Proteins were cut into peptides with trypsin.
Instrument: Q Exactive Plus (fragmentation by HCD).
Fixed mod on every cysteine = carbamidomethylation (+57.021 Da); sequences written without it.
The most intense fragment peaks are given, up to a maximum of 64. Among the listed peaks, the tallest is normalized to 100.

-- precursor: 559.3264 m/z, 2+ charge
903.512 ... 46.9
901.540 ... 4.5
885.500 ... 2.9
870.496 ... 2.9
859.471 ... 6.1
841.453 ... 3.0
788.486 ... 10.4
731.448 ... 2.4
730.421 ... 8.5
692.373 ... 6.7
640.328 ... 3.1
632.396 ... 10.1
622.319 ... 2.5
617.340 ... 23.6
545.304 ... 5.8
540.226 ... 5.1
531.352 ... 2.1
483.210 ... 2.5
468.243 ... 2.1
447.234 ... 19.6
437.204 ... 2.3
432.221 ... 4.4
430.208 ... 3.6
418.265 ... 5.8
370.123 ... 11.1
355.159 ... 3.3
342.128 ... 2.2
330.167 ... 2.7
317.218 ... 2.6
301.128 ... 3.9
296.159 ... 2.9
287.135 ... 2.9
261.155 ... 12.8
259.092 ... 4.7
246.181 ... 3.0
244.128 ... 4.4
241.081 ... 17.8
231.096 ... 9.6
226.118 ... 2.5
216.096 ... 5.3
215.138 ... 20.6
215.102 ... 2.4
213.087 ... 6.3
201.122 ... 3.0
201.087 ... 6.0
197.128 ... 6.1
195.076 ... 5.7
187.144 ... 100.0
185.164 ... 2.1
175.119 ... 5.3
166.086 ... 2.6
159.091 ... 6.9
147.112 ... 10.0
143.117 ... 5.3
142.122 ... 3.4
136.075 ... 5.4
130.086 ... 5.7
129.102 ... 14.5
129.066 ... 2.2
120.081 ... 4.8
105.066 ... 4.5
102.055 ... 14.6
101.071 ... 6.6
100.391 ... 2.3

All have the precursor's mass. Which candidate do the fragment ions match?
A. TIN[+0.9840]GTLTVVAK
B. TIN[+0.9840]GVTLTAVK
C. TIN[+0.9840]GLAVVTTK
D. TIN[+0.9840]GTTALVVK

Best fit: B
Compare the matched b and y ions: 6 for A, 10 for B, 6 for C and 6 for D.

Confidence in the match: 99%
Peak annotations: {"147.112": "y1", "246.181": "y2", "317.218": "y3", "418.265": "y4", "531.352": "y5", "632.396": "y6", "788.486": "y8", "903.512": "y9", "215.138": "b2", "330.167": "b3", "129.102": "y1-H2O", "130.086": "y1-NH3", "885.500": "y9-H2O", "197.128": "b2-H2O", "468.243": "b5-H2O", "187.144": "a2", "201.122": "internal-VT"}